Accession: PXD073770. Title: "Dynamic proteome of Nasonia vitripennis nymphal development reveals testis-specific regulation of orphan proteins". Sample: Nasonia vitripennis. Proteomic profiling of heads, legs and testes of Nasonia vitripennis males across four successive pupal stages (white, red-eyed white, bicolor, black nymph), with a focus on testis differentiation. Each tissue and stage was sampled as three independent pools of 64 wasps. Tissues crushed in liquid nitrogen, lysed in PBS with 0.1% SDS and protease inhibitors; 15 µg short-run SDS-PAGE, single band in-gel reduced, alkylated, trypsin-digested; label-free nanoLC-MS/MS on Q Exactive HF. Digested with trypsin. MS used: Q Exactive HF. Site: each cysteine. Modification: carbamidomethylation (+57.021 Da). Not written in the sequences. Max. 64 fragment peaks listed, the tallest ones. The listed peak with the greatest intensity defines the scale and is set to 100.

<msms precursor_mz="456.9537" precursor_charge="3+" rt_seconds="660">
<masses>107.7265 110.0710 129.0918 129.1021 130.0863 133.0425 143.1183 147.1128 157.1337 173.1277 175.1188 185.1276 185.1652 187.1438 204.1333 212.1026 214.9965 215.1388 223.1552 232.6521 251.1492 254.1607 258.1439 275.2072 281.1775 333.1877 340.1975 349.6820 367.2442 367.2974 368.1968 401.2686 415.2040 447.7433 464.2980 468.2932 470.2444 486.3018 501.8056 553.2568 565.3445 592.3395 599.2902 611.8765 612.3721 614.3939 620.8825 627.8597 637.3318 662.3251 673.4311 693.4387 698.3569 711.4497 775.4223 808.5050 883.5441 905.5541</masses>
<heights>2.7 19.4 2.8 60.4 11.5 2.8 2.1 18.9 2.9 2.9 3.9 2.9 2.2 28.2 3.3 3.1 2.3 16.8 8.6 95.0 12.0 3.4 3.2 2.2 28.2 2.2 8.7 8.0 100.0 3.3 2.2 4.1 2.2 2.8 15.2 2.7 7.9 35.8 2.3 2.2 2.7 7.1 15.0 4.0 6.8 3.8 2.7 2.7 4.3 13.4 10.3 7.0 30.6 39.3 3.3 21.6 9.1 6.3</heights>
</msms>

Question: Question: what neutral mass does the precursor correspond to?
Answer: (m/z − 1.00728) × 3 = 1367.839 Da.

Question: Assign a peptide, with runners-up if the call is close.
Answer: RPLPPPPKPNKK, probability 0.99

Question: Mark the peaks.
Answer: 147.1128 = y(1), 275.2072 = y(2), 486.3018 = y(4), 614.3939 = y(5), 711.4497 = y(6), 808.5050 = y(7), 905.5541 = y(8), 501.8056 = y(9)^2, 254.1607 = b(2), 367.2442 = b(3), 464.2980 = b(4), 232.6521 = b(4)^2, 281.1775 = b(5)^2, 883.5441 = b(8), 611.8765 = b(11)^2, 129.1021 = y(1)-H2O, 130.0863 = y(1)-NH3, 468.2932 = y(4)-H2O, 175.1188 = b(3)-H2O^2, 212.1026 = PN internal, 340.1975 = KPN internal, 565.3445 = PKPNK internal

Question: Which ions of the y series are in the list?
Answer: y1, y2, y4, y5, y6, y7, y8 and y9.

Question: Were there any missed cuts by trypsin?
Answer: Missed sites: 1, after K11.

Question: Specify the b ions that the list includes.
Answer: b2, b3, b4, b5, b8 and b11.

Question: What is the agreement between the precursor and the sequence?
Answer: A theoretical m/z of 456.9540 puts the error at -0.6 ppm.